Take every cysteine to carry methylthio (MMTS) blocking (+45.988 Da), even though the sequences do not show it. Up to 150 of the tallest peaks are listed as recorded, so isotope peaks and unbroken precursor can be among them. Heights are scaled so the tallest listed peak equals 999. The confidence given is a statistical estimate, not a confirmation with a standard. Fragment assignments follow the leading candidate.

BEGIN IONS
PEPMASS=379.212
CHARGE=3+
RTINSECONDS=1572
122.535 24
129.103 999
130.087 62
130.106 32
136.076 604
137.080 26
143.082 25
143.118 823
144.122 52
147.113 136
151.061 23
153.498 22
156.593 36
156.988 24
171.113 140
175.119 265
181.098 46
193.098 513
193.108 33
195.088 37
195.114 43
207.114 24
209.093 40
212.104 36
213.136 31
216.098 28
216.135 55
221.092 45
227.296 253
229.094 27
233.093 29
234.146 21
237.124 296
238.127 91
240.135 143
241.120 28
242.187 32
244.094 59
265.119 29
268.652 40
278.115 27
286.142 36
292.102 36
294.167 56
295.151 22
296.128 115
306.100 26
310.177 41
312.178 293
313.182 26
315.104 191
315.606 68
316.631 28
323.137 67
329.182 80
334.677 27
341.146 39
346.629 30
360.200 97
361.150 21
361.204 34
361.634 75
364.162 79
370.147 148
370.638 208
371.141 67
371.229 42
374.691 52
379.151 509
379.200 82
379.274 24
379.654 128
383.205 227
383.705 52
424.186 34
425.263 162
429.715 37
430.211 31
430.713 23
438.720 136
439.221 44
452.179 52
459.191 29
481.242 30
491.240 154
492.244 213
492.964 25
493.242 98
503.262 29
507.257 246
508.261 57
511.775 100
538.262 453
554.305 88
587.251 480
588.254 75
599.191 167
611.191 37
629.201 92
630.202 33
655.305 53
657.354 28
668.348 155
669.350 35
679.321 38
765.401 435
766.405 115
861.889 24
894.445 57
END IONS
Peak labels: 156.593 y2(2+); 175.119 y1; 213.136 y3(2+); 242.187 b2; 268.652 y4-18(2+); 294.167 y2-18; 295.151 y2-17; 312.178 y2; 313.182 y2 M+1; 323.137 internal-EPN-18; 334.677 y5(2+); 341.146 internal-EPN; 371.229 b3; 374.691 y6-17(2+); 383.205 y6(2+); 383.705 y6(2+) M+1; 425.263 y3; 438.720 y7-18(2+); 439.221 y7-18(2+) M+1; 503.262 y8-17(2+); 511.775 y8(2+); 554.305 y4; 668.348 y5; 669.350 y5 M+1; 765.401 y6; 766.405 y6 M+1; 894.445 y7
Match: IKEPNEIHR
Est. probability: 0.99
PTMs: none | Molecular formula: C49H82N16O15 | Bonds covered: 8 of 8 | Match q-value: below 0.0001 | Residues whose order the peaks leave open: none

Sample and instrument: The sample derives from Arabidopsis thaliana. Conditions of this sample: strain: Col-0; material: seedlings, 7-day-old; extract: streptavidin pull-down of biotinylated proteins, on-bead trypsin digest. For digestion, trypsin was used. Spectra were acquired by HCD fragmentation; the instrument was Orbitrap Exploris 480.